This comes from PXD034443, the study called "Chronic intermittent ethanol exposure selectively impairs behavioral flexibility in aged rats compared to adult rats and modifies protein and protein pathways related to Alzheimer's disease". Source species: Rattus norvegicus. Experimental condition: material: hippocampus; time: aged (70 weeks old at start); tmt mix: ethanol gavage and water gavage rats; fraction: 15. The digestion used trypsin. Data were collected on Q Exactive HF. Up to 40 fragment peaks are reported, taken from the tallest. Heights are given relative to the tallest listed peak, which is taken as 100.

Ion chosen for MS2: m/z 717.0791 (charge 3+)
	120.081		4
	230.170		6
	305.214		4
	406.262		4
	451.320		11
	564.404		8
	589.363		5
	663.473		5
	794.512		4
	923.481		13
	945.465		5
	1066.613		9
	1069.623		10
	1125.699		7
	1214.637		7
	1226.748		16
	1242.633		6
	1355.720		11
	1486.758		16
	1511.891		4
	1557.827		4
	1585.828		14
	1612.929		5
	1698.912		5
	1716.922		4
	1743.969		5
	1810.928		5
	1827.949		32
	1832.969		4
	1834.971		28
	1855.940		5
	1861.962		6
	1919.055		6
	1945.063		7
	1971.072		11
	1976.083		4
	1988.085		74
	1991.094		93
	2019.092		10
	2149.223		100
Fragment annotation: no assignments
Possible sequences: unassigned
Precursor neutral mass: 2148.215 Da